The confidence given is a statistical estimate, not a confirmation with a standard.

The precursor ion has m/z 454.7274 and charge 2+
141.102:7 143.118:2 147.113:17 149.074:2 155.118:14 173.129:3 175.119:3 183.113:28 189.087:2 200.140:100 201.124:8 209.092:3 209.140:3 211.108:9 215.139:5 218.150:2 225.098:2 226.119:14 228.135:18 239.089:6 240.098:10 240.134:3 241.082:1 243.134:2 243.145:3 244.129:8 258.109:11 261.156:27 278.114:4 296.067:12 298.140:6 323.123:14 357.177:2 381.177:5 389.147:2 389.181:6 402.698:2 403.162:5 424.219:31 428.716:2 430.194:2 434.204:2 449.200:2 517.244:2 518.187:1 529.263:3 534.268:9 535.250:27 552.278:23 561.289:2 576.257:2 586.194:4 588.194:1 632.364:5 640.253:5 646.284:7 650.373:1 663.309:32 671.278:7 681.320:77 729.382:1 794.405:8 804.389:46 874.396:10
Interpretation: NLEQYNK (99%)
Mods: none
Monoisotopic mass: 907.4399 Da
Precursor error: +0.3 ppm
Source protein: Structural maintenance of chromosomes protein 3 (Smc3, Q9CW03)
Location: 430-436
Species: Mus musculus
Observed mass: 907.440 Da
Order taken from the database: none
Peak assignments:
y1	147.113
a2	200.140
b2-NH3	211.108
int LE-CO	215.139
b2	228.135
int EQ-H2O	240.098
int LE	243.134
y2-H2O	243.145
y2-NH3	244.129
int EQ	258.109
y2	261.156
int YN	278.114
b3	357.177
y3	424.219
y4-H2O	534.268
y4-NH3	535.250
y4	552.278
y5-H2O	663.309
y5	681.320
y6	794.405

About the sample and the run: This sample is of Mus musculus origin. Sample details: material: RNA pull-down eluate from differentiated neuronal cell lysate; extract: desthiobiotinylated RNA affinity purification. The peptides come from proteins digested with trypsin. Mass spectrometer used: Q Exactive HF. The software merged each recognised isotope cluster into one peak at charge 1.